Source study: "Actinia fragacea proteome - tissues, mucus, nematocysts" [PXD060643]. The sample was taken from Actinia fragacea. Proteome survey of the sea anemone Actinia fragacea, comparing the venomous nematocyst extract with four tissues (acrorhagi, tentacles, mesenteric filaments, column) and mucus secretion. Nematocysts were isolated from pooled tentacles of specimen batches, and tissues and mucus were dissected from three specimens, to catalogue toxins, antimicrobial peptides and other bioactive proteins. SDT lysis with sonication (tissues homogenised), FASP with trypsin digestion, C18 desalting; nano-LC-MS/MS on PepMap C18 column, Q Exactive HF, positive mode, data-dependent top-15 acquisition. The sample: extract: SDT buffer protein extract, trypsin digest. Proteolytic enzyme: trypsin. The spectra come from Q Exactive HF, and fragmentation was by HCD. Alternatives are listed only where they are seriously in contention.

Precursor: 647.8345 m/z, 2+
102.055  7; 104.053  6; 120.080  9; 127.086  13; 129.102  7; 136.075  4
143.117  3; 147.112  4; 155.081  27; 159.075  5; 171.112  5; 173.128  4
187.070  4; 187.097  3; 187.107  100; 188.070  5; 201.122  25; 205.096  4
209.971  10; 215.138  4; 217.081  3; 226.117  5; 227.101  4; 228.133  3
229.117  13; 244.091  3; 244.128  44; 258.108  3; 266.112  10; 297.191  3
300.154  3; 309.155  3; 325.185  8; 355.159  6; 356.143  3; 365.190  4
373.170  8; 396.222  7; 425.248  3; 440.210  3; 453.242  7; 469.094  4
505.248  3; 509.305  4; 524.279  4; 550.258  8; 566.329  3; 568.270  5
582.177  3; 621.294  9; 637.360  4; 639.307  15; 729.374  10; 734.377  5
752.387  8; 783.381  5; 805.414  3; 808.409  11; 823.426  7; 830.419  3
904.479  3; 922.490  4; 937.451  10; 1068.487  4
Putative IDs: {"DAGPGGLAIAVEGPA": "99%"}
PTMs: none; Formula: C56H91N15O20; Calculated mass: 1293.6565 Da; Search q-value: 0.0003; Measured neutral mass: 1293.654 Da; Cleavage: one end was not made by the enzyme; Residues the ladder does not order: D1-A2, P4-L7, P14-A15
Fragment matches: {"imm E": 102.06, "int(GP-CO)": 127.09, "int(GL-CO)": 143.12, "int(GP)": 155.08, "a2": 159.08, "int(GL)": 171.11, "b2": 187.07, "y2": 187.11, "int(VE-CO)": 201.12, "y3-H2O": 226.12, "int(GGL)": 228.13, "int(VE)": 229.12, "b3": 244.09, "y3": 244.13, "int(AVE)": 300.15, "int(PGGL)": 325.19, "y4-H2O": 355.16, "y4": 373.17, "int(PGGLA)": 396.22, "int(PGGLAI)": 509.31, "b7-H2O": 550.26, "b7": 568.27, "b8-H2O": 621.29, "b8": 639.31, "b9-H2O": 734.38, "b9": 752.39, "b10-H2O": 805.41, "b10": 823.43, "b11-H2O": 904.48, "b11": 922.49}